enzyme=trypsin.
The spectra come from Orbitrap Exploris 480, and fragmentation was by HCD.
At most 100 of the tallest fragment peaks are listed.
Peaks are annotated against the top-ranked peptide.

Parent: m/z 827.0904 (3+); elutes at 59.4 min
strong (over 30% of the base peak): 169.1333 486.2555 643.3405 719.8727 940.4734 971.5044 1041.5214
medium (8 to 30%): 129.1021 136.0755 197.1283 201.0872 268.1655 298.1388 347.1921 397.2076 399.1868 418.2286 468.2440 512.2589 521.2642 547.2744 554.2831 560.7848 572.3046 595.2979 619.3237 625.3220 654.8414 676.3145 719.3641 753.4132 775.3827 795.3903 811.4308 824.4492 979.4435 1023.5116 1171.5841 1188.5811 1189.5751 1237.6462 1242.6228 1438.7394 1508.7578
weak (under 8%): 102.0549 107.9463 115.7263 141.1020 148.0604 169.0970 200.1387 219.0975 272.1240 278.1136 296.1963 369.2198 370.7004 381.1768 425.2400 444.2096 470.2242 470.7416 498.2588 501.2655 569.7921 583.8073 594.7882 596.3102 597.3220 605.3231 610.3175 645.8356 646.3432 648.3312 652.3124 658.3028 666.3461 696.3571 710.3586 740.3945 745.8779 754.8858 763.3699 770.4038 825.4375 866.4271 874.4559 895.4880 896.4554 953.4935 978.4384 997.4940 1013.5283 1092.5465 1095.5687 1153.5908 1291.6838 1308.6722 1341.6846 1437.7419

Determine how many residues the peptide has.
It has 25 residues.

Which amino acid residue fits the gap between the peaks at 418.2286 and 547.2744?
It works out to 129.0458, which fits glutamate (E) (residue mass 129.0426).

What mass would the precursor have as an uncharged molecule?
The calculation (m/z − 1.00728) × 3 returns 2478.249 Da.

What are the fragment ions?
y_1+ +E at 148.0604, y_2+ +A at 219.0975, y_3+ +K at 347.1921, y_4+ +A at 418.2286, y_5+ +E at 547.2744, y_6+ +E at 676.3145, y_7+ +V at 775.3827, y_8+ +V at 874.4559, y_9+ +P at 971.5044, y_9++ at 486.2555, y_11+ +EA at 1171.5841, y_12+ +A at 1242.6228, y_13+ +V at 1341.6846, y_14+ +P at 1438.7394, y_14++ at 719.8727, y_15++ +T at 770.4038, b_2+ +KA at 200.1387, b_5+ +TEA at 501.2655, b_6+ +A at 572.3046, b_7+ +A at 643.3405, b_8+ +P at 740.3945, b_8++ at 370.7004, b_9+ +A at 811.4308, b_10+ +E at 940.4734, b_10++ at 470.7416, b_11+ +T at 1041.5214, b_11++ at 521.2642, b_12++ +P at 569.7921, b_13+ +V at 1237.6462, b_13++ at 619.3237, b_14+ +A at 1308.6722, b_14++ at 654.8414, b_15++ +E at 719.3641, b_16+ +A at 1508.7578, b_16++ at 754.8858, y_2-H2O+ at 201.0872, y_6-H2O+ at 658.3028, y_9-H2O+ at 953.4935, b_11-H2O+ at 1023.5116, b_11-H2O++ at 512.2589, b_12-H2O++ at 560.7848, b_13-H2O++ at 610.3175, b_14-H2O++ at 645.8356, b_15-H2O++ at 710.3586, b_16-H2O++ at 745.8779, a_11+ at 1013.5283, internal-AP-CO at 141.1020, internal-AP at 169.0970, internal-PV-CO at 169.1333, internal-PV at 197.1283, internal-PVA at 268.1655, internal-EAA at 272.1240, internal-PVV at 296.1963, internal-PAE at 298.1388, internal-PVAE at 397.2076, internal-PAET at 399.1868, internal-PVVE at 425.2400, internal-PVAEA at 468.2440, internal-PVVEE at 554.2831, internal-PVVEEA at 625.3220, imm. E at 102.0549, b_14-H2O++ iso1 at 646.3432

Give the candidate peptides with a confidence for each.
KATEAAAPAETPVAEAPVVEEAKAE
Confidence: 99%

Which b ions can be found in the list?
b2, b5, b6, b7, b8, b9, b10, b11, b12, b13, b14, b15 and b16.

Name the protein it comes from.
Large ribosomal subunit protein bL17 (rplQ, A0A415N3D0, Bacteroides intestinalis), residues 139 to 163.

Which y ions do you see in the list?
y1, y2, y3, y4, y5, y6, y7, y8, y9, y11, y12, y13, y14 and y15.

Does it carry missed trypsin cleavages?
Number missed: 2, directly after K1 and K23.